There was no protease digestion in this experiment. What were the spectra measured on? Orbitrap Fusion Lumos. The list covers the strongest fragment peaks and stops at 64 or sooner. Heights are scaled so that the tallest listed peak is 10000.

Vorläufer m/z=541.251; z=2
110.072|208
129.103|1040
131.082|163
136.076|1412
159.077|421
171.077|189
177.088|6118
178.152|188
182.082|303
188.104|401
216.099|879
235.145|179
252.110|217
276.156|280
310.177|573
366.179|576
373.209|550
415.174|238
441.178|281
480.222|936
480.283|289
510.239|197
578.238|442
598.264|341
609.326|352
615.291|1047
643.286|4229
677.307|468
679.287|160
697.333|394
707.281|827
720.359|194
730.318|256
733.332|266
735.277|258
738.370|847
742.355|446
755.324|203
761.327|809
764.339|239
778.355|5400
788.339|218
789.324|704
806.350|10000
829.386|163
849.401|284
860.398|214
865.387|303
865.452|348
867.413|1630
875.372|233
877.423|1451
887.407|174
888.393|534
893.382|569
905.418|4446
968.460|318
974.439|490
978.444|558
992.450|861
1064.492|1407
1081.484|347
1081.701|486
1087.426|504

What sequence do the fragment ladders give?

The uncharged mass of the precursor at m/z 541.251 (2+) is 1080.487 Da.

The b ions, taken from the N-terminus, build up from a proton (1.007):
b ion 366.179: +365.172 = a gap of unknown composition
b ion 480.222: +114.043 = N
b ion 643.286: +163.064 = Y
b ion 806.350: +163.064 = Y
b ion 905.418: +99.068 = V
b ion 992.450: +87.032 = S
From the last b ion up to MH+ less water: 71.03 = A

So far the sequence reads [365.172]NYYVSA, with masses in place of the unread parts.

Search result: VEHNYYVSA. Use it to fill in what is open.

The gap of 365.172 is VEH, calculated 365.170.
Its calculated mass is 1080.488 Da, and the precursor gives 1080.487.

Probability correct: 99%
Matched peaks: immonium H at 110.072, immonium Y at 136.076, y2-H2O at 159.077, y2 at 177.088, internal-HN at 252.110, y3 at 276.156, b3 at 366.179, internal-HNY at 415.174, internal-NYY at 441.178, b4 at 480.222, internal-HNYY at 578.238, a5 at 615.291, b5 at 643.286, a6 at 778.355, b6-H2O at 788.339, b6-NH3 at 789.324, b6 at 806.350, a7 at 877.423, b7-H2O at 887.407, b7-NH3 at 888.393, b7 at 905.418, b8-H2O at 974.439, b8 at 992.450
Likely also present: NTEEEGLKY/2 at m/z 541.75, with y1 at 182.082, b2 at 216.099, y2 at 310.177, y4 at 480.283, y5 at 609.326, y6 at 738.370, y7 at 867.413, y8 at 968.460